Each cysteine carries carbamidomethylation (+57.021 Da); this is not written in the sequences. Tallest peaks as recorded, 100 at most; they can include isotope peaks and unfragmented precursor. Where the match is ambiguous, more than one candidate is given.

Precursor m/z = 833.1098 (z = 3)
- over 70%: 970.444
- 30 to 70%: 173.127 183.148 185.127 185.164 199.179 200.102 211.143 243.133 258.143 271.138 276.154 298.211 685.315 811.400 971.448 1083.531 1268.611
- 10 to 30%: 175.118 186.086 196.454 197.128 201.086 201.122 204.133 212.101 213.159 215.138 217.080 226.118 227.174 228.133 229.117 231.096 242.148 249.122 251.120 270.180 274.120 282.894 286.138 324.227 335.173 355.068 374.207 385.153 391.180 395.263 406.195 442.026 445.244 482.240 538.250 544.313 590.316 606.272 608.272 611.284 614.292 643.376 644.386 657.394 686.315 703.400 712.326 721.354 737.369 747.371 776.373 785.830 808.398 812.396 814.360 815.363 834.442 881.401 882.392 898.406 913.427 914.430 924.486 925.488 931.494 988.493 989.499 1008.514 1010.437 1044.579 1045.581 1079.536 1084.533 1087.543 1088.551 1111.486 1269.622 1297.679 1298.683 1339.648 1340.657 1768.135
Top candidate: LVPLYAVVSEEPIYIVTEFMGK (probable)
PTMs: none
Elemental formula: C119H185N23O33S
Calculated mass: 2496.3226 Da
Share of listed intensity explained: 13%
Cleavages seen: 10 of 21
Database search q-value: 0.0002
Order not fixed by the main ion series: L1-V2, P3-A6, V7-I13, G21-K22
Interpreted peaks: a2 at 185.16; y2 at 204.13; b2 at 213.16; y3 at 335.17; y4 at 482.24; y5 at 611.28; b6 at 657.39; y6 at 712.33; y7 at 811.40; y7 isotope at 812.40; y8 at 924.49; y8 isotope at 925.49; y9 at 1087.54; y9 isotope at 1088.55
Looks chimeric with: LAIIEYMPLLAGQLGVEFFDEK [z=3] - b2 at 185.13; y2 at 276.15; b3 at 298.21; y3 at 391.18; y4 at 538.25; y5 at 685.32; b6 at 703.40; y6 at 814.36; b7 at 834.44; y7 at 913.43; b8 at 931.49; y8 at 970.44; b9 at 1044.58; y9 at 1083.53; y11 at 1268.61; y12 at 1339.65

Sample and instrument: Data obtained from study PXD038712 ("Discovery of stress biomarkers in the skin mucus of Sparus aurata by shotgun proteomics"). Sample origin: Sparus aurata. Proteolysis: trypsin. MS instrument: Q Exactive.